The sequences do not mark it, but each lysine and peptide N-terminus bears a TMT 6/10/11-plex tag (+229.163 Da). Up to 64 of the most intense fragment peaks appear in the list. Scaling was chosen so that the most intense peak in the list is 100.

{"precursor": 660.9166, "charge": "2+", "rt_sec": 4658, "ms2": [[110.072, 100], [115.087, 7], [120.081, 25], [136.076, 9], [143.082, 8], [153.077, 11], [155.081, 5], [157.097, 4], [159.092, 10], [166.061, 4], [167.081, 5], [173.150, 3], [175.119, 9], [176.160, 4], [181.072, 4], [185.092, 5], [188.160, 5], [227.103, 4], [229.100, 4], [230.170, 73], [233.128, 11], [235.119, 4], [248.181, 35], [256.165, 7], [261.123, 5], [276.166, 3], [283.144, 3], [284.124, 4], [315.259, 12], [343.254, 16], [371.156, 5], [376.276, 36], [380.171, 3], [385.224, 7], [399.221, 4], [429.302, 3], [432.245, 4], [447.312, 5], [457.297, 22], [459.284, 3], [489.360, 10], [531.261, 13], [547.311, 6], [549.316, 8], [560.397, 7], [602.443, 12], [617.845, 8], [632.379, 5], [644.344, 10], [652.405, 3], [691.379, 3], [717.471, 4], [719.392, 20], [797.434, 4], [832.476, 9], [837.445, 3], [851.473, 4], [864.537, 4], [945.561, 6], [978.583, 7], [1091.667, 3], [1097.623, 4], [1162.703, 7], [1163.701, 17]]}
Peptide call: LNFDLIK
Confidence: confident, 99%
Next best: n/a
Molecular formula: C57[13C]8H107N11[15N]2O15
Mass error: -2.4 ppm
Explained intensity: 39%
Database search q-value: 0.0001
Protein's organism: Equus caballus
Neutral mass: 1319.819 Da
Order not shown by the fragments: none
Assigned peaks: imm(F) (120.081), cleaved tag (230.170), a1 (315.259), b1 (343.254), y1 (376.276), a2 (429.302), b2 (457.297), y2 (489.360), y3 (602.443), parent-NH3^2+ (652.405), y4 (717.471), b4 (719.392), b5 (832.476), y5 (864.537), b6 (945.561), y6 (978.583)

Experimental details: Sample organism: Equus caballus. Snap-frozen gluteal muscle in RIPA buffer; FASP trypsin digest; C18 desalting; TMT10 labelling, pooled; OFFGEL fractionation into 12 fractions; EASY-nLC 1200 C18 nano-LC; Q Exactive HF-X, top 20 HCD. Enzymatic digestion was performed using trypsin.